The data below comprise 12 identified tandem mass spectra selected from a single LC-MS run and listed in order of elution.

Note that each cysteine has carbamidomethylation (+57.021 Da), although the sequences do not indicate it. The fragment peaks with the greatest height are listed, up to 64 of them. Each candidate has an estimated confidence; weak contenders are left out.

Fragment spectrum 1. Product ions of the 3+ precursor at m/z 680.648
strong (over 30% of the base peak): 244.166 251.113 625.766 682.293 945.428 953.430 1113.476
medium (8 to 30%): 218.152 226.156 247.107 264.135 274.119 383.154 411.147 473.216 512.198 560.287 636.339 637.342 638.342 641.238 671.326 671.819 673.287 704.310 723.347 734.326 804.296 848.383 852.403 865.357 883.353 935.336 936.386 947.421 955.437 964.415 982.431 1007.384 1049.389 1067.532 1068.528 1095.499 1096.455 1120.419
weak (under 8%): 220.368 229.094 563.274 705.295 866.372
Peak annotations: 218.152 [y2], 229.094 [b2], 473.216 [y9(2+)], 563.274 [y5], 671.326 [y13-18(2+)], 671.819 [y13-17(2+)], 734.326 [y7], 848.383 [y8], 865.357 [b8-18], 883.353 [b8], 945.428 [y9], 947.421 [b18(2+)], 964.415 [b9-18], 982.431 [b9], 1095.499 [b10]
Best hit: NNVTHDDSVLPNGNETDAK - near certain, 99%
Calculated monoisotopic mass: 2038.9192 Da

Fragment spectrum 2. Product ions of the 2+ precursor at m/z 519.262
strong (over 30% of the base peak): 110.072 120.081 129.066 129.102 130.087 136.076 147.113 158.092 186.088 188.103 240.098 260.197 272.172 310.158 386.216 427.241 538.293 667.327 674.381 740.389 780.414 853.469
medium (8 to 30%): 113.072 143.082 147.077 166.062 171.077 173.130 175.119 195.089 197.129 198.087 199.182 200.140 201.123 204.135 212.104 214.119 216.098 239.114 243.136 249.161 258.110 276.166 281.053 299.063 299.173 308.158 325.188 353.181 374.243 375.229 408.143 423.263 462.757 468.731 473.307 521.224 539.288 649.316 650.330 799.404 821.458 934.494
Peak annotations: 129.102 [y1-18], 130.087 [y1-17], 136.076 [imm. Y], 147.113 [y1], 240.098 [b2-18], 258.110 [b2], 260.197 [y2], 353.181 [b3-18], 375.229 [y3], 408.143 [int EYD], 521.224 [int IEYD], 538.293 [y4], 649.316 [y5-18], 667.327 [y5], 780.414 [y6]
Best hit: EQIEYDIK - near certain, 99%
Calculated monoisotopic mass: 1036.5077 Da

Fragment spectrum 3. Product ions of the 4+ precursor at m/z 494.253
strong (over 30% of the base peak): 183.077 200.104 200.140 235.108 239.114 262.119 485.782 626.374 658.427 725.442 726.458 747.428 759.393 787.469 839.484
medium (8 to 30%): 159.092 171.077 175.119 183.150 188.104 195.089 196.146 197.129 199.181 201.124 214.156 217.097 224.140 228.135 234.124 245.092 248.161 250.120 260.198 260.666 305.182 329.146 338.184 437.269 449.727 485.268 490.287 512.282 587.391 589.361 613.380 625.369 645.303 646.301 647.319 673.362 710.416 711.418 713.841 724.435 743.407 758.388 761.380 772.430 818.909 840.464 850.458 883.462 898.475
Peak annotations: 159.092 [imm. W], 201.124 [b2], 305.182 [y3], 338.184 [b3], 449.727 [y8(2+)], 713.841 [y12(2+)], 761.380 [y7], 818.909 [y14(2+)]
Best hit: VTHPINVEWHNINDASK - very likely, 90%
Calculated monoisotopic mass: 1972.9755 Da

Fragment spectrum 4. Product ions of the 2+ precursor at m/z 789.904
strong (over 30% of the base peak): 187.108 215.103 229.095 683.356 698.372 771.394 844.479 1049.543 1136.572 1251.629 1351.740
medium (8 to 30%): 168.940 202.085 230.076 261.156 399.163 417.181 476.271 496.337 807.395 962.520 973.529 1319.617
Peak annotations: 187.108 [a2], 215.103 [b2], 698.372 [int PTKEEI], 844.479 [y7], 973.529 [y8], 1136.572 [y9], 1251.629 [y10], 1319.617 [b11]
Best hit: DVLDYEPTKEEIK - near certain, 98%
Calculated monoisotopic mass: 1577.7825 Da

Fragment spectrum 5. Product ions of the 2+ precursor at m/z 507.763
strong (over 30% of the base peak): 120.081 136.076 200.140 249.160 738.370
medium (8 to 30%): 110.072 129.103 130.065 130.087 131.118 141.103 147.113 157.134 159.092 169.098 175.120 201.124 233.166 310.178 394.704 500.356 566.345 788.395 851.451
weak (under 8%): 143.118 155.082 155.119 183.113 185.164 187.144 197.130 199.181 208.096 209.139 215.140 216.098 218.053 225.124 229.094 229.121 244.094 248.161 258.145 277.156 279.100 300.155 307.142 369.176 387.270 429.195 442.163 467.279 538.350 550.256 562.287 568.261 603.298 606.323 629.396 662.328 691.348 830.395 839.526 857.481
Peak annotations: 129.103 [y1-18], 130.087 [y1-17], 136.076 [imm. Y], 147.113 [y1], 249.160 [a2], 277.156 [b2], 300.155 [int GIE], 310.178 [y2], 550.256 [y4-18], 568.261 [y4], 738.370 [y6], 851.451 [y7]
Best hit: YLGIEEYK - very likely, 95%
Calculated monoisotopic mass: 1013.5070 Da

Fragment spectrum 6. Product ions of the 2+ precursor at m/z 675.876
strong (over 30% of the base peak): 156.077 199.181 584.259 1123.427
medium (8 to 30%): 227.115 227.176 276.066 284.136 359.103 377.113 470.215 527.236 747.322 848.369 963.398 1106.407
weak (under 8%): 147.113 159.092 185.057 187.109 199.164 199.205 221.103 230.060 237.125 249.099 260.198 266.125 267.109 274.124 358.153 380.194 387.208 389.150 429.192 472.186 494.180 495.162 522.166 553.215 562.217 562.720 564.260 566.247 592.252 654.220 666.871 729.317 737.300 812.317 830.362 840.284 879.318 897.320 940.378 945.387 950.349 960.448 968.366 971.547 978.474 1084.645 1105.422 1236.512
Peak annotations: 147.113 [y1], 249.099 [b2-18], 260.198 [y2], 267.109 [b2], 380.194 [b3], 666.871 [p-18(2+)], 960.448 [b8-18], 971.547 [y8], 978.474 [b8], 1084.645 [y9]
Best hit: EHLNNQLEILK - very likely, 90%
Calculated monoisotopic mass: 1349.7303 Da

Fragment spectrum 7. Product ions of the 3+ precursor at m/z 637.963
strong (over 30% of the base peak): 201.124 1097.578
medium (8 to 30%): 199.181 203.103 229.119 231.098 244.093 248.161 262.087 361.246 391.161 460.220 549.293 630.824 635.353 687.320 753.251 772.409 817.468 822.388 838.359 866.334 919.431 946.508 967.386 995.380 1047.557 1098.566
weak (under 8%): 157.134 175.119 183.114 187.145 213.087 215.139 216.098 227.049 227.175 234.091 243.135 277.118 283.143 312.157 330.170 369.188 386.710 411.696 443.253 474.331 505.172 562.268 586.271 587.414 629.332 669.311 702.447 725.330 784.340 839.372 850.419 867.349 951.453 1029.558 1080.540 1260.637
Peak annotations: 234.091 [a2], 262.087 [b2], 386.710 [y6(2+)], 443.253 [y7(2+)], 505.172 [b4], 549.293 [y9(2+)], 630.824 [y10(2+)], 635.353 [y5], 772.409 [y6], 1097.578 [y9], 1260.637 [y10]
Best hit: TCNEFYPDLHFNNIK - near certain, 99%
Calculated monoisotopic mass: 1910.8621 Da
Likely co-fragmented peptide: DLTEDDLLITK (2+), giving 229.119 [b2], 248.161 [y2], 330.170 [b3], 361.246 [y3], 474.331 [y4], 587.414 [y5], 702.447 [y6], 817.468 [y7], 946.508 [y8], 1047.557 [y9]

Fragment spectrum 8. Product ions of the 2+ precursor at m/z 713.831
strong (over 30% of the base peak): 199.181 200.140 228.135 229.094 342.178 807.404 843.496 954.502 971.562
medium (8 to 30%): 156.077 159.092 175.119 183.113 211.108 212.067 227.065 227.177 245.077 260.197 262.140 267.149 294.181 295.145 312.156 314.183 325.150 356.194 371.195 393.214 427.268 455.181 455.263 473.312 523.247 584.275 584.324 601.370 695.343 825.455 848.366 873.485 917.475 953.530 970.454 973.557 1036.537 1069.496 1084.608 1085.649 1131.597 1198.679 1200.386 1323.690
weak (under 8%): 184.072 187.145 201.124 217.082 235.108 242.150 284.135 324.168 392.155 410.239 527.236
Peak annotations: 217.082 [a2], 227.065 [b2-18], 245.077 [b2], 294.181 [y2], 455.181 [b4-18], 523.247 [y4], 807.404 [y7], 1069.496 [y9]
Best hit: EDIDFGNINDFK - very likely, 90%
Calculated monoisotopic mass: 1425.6412 Da
Likely co-fragmented peptide: INNLQEIQNVIK (2+), giving 228.135 [b2], 260.197 [y2], 342.178 [b3], 455.263 [b4], 473.312 [y4], 601.370 [y5], 843.496 [y7], 1198.679 [y10]

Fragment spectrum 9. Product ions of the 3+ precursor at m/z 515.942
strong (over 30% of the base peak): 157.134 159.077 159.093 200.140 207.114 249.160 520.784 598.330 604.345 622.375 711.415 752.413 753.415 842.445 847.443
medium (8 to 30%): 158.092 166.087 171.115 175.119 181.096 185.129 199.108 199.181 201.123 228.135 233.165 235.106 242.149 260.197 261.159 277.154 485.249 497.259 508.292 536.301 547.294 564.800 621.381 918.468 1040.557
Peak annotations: 159.077 [b2], 485.249 [y4], 520.784 [y9(2+)], 598.330 [y5], 711.415 [y6], 842.445 [y7], 1040.557 [y9]
Best hit: TGLFSPTMLINSHK - very likely, 90%
Calculated monoisotopic mass: 1544.8021 Da

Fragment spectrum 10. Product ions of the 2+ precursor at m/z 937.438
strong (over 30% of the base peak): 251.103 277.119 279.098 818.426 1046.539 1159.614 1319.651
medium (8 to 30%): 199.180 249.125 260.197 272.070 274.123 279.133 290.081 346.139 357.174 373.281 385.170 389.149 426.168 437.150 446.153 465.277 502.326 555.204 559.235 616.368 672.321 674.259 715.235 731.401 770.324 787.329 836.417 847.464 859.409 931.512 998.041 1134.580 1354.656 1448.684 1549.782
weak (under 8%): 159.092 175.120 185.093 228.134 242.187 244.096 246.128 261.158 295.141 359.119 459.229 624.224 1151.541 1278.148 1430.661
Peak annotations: 242.187 [y2-18], 246.128 [int CI-28], 249.125 [int FE-28], 251.103 [a2], 260.197 [y2], 272.070 [int EC-18], 274.123 [int CI], 277.119 [int FE], 279.098 [b2], 290.081 [int EC], 359.119 [int DNE], 373.281 [y3], 389.149 [int CID], 426.168 [b3], 437.150 [int FEC], 446.153 [int SDNE], 502.326 [y4], 555.204 [b4], 616.368 [y5], 715.235 [b5], 731.401 [y6], 818.426 [y7], 931.512 [y8], 1046.539 [y9], 1159.614 [y10], 1319.651 [y11], 1448.684 [y12]
Best hit: DYFECIDLSDNEIIK - very likely, 90%
Calculated monoisotopic mass: 1872.8451 Da

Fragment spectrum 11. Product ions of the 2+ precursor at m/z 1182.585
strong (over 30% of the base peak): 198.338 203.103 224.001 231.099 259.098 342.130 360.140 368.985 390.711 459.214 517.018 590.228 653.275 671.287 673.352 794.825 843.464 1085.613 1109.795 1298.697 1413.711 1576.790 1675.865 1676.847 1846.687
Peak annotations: 203.103 [a2], 231.099 [b2], 342.130 [b3-18], 360.140 [b3], 590.228 [b5], 671.287 [b6-18], 673.352 [y5], 843.464 [y7], 1298.697 [y11], 1413.711 [y12], 1576.790 [y13], 1675.865 [y14]
Best hit: TEEETVVYDNVLEGLYSLYK - very likely, 90%
Calculated monoisotopic mass: 2363.1420 Da

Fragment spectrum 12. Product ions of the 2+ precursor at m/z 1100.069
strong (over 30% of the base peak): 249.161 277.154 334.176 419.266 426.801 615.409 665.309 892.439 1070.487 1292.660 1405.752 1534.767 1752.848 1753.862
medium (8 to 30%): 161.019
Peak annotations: 249.161 [a2], 277.154 [b2], 334.176 [b3], 665.309 [y6], 892.439 [y8], 1292.660 [y12], 1405.752 [y13], 1534.767 [y14], 1752.848 [y16], 1753.862 [y16+i]
Best hit: LYGISMEISSILNITENSSK - very likely, 90%
Calculated monoisotopic mass: 2198.1141 Da

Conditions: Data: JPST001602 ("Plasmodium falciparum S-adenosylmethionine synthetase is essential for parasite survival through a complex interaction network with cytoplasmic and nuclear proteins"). Recorded for this sample: organism: Plasmodium falciparum; strain: NF54; extract: streptavidin pull-down of biotinylated proteins; method: nanoLC-MS/MS Orbitrap Exploris 480 DDA positive mode. Protein digestion was performed with trypsin. Ion dissociation was performed by HCD.